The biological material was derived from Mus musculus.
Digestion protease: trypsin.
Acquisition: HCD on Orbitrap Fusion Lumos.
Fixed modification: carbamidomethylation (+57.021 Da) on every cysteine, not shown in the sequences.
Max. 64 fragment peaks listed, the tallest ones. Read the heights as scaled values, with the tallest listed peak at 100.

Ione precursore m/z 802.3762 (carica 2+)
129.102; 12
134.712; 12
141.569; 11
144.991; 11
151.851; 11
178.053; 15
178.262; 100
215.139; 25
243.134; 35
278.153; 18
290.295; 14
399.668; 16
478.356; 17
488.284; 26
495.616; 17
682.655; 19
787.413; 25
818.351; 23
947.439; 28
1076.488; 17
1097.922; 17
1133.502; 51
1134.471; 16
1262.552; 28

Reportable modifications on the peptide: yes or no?
No, none to report.

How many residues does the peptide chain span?
The peptide has 15 residues.

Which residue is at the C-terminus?
K = lysine.

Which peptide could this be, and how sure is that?
ELVEGECGGANPLMK (99%)

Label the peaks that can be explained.
y2+ at 278.15, y4+ at 488.28, y8+ at 787.41, y9+ at 947.44, y10+ at 1076.49, y11+ at 1133.50, y12+ at 1262.55, b2+ at 243.13, y1-H2O+ at 129.10, a2+ at 215.14

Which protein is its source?
Peroxisomal targeting signal 1 receptor (Pex5, O09012), residues 5 to 19.

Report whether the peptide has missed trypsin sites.
No.